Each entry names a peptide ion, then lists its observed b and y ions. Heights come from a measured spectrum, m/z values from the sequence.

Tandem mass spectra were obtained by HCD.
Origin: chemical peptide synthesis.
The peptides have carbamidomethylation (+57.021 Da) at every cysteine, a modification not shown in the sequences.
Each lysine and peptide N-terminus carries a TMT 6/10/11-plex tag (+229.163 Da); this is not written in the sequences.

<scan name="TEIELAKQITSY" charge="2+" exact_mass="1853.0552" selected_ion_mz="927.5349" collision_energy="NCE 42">
<productMz>182.081 269.113 331.218 460.260 573.345 622.387 686.416 702.387 742.958 793.482 815.471 886.508 968.561 1039.599 1152.683 1243.766 1281.725 1394.809</productMz>
<y>0.03 0.04 0.36 1.00 0.37 0.37 0.34 0.89 0.06 0.02 0.44 0.34 0.07 0.05 0.03 0.02 0.03 0.01</y>
<ion>"y1+" "y2+" "b1+" "b2+" "b3+" "b7++" "b8++" "b4+" "b9++" "b10++" "b5+" "b6+" "y6+" "y7+" "y8+" "b7+" "y9+" "y10+"</ion>
</scan>

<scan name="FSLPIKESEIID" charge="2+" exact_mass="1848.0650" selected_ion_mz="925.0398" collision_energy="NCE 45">
<productMz>247.129 377.239 464.271 572.878 577.355 637.400 674.407 680.916 745.437 787.492 1062.588 1175.672 1272.725</productMz>
<y>0.02 0.59 1.00 0.04 0.54 0.11 0.09 0.08 0.09 0.09 0.03 0.02 0.02</y>
<ion>"y2+" "b1+" "b2+" "b6++" "b3+" "b7++" "b4+" "b8++" "b9++" "b5+" "y7+" "y8+" "y9+"</ion>
</scan>

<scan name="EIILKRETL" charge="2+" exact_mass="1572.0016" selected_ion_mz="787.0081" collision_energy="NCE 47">
<productMz>359.213 472.297 518.293 585.381 607.905 698.465 875.551 988.635 1101.719 1214.803</productMz>
<y>1.00 0.79 0.09 0.58 0.02 0.28 0.05 0.08 0.07 0.05</y>
<ion>"b1+" "b2+" "y4+" "b3+" "y8++" "b4+" "y5+" "y6+" "y7+" "y8+"</ion>
</scan>

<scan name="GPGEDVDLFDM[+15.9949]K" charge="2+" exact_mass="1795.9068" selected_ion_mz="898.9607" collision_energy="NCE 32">
<productMz>287.192 376.276 384.244 441.266 523.311 570.308 638.338 685.335 755.868 784.404 785.406 898.491 1012.515 1013.518 1112.586 1159.583 1227.613 1274.610 1356.655 1413.677 1421.646 1510.730</productMz>
<y>0.32 0.25 0.02 0.04 0.52 0.20 0.08 0.74 0.07 0.12 0.10 1.00 0.18 0.13 0.13 0.15 0.05 0.96 0.02 0.02 0.03 0.06</y>
<ion>"b1+" "y1+" "b2+" "b3+" "y2+" "b4+" "y3+" "b5+" "y11++" "b6+" "y4+" "y5+" "b8+" "y6+" "y7+" "b9+" "y8+" "b10+" "y9+" "y10+" "b11+" "y11+"</ion>
</scan>

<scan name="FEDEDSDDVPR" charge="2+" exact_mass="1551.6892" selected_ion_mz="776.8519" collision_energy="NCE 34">
<productMz>175.119 272.172 371.240 377.239 486.267 506.281 601.294 621.308 688.326 750.351 803.353 865.378 932.396 952.410 1047.422 1067.437 1176.465 1182.464 1281.532</productMz>
<y>0.57 0.55 1.00 0.20 0.42 0.19 0.03 0.44 0.33 0.15 0.06 0.36 0.15 0.05 0.07 0.19 0.05 0.58 0.03</y>
<ion>"y1+" "y2+" "y3+" "b1+" "y4+" "b2+" "y5+" "b3+" "y6+" "b4+" "y7+" "b5+" "y8+" "b6+" "y9+" "b7+" "y10+" "b8+" "b9+"</ion>
</scan>

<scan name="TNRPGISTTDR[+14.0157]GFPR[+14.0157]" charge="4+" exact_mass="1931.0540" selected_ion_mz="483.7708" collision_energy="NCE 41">
<productMz>143.597 189.135 286.187 301.185 330.701 331.218 378.222 388.214 433.256 434.764 438.738 444.574 445.261 478.280 481.602 489.262 490.277 500.609 528.804 532.778 534.622 549.632 579.327 589.320 601.362 617.831 636.841 666.357</productMz>
<y>0.02 0.63 0.45 0.27 0.94 0.53 0.15 0.05 0.16 0.10 0.07 0.04 0.37 0.12 0.07 0.14 1.00 0.09 0.13 0.57 0.06 0.05 0.07 0.15 0.09 0.38 0.39 0.66</y>
<ion>"y2++" "y1+" "y2+" "b3++" "y5++" "b1+" "b5++" "y6++" "y3+" "b6++" "y7++" "y12+++" "b2+" "b7++" "b11+++" "y8++" "y4+" "b12+++" "b8++" "y9++" "y14+++" "b13+++" "b9++" "y10++" "b3+" "y11++" "b10++" "y12++"</ion>
</scan>

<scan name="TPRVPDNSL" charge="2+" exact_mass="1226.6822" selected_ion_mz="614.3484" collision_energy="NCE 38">
<productMz>132.102 219.134 331.218 333.177 342.224 390.750 448.264 505.285 545.257 548.801 584.372 644.325 683.440 895.520 897.479 1009.563</productMz>
<y>0.04 0.09 0.25 0.02 0.03 0.02 1.00 0.12 0.14 0.12 0.05 0.02 0.02 0.02 0.21 0.02</y>
<ion>"y1+" "y2+" "b1+" "y3+" "b4++" "b5++" "b6++" "b7++" "y5+" "b8++" "b3+" "y6+" "b4+" "b6+" "y8+" "b7+"</ion>
</scan>

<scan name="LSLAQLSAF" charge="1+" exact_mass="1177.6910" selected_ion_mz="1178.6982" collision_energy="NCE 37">
<productMz>343.254 430.286 543.370 614.407 742.466 855.550 942.582 1013.619</productMz>
<y>0.47 0.53 0.54 0.72 1.00 0.51 0.30 0.11</y>
<ion>"b1+" "b2+" "b3+" "b4+" "b5+" "b6+" "b7+" "b8+"</ion>
</scan>

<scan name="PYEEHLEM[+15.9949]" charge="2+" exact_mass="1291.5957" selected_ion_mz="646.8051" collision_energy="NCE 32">
<productMz>166.053 295.096 408.180 443.219 490.286 499.761 545.239 564.282 619.329 748.371 885.430 998.514 1127.557</productMz>
<y>0.19 0.07 0.05 1.00 0.03 0.26 0.02 0.45 0.18 0.90 0.54 0.14 0.03</y>
<ion>"y1+" "y2+" "y3+" "b5++" "b2+" "b6++" "y4+" "b7++" "b3+" "b4+" "b5+" "b6+" "b7+"</ion>
</scan>

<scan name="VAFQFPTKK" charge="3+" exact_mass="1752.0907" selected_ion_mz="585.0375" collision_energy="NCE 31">
<productMz>329.239 367.270 376.276 400.276 466.321 539.855 547.344 603.884 675.403 677.418 689.418 712.937 733.534 822.471 834.581 931.634 1020.572 1078.703 1206.761</productMz>
<y>0.42 0.07 0.18 0.29 0.79 0.33 0.22 0.21 0.44 0.39 0.18 1.00 0.05 0.31 0.06 0.42 0.02 0.09 0.03</y>
<ion>"b1+" "y2++" "y1+" "b2+" "y4++" "y5++" "b3+" "y6++" "b4+" "y7++" "b8++" "y8++" "y2+" "b5+" "y3+" "y4+" "b7+" "y5+" "y6+"</ion>
</scan>

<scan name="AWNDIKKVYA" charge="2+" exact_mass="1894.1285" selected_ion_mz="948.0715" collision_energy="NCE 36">
<productMz>301.207 487.287 590.397 601.330 709.445 716.357 772.482 797.971 822.016 829.441 903.548 1066.703 1179.786 1186.698 1408.856 1594.936</productMz>
<y>0.68 0.18 0.62 0.17 0.28 0.94 1.00 0.25 0.74 0.22 0.44 0.26 0.33 0.21 0.14 0.14</y>
<ion>"b1+" "b2+" "y6++" "b3+" "y4+" "b4+" "b7++" "y9++" "b8++" "b5+" "b9++" "y5+" "y6+" "b6+" "y8+" "y9+"</ion>
</scan>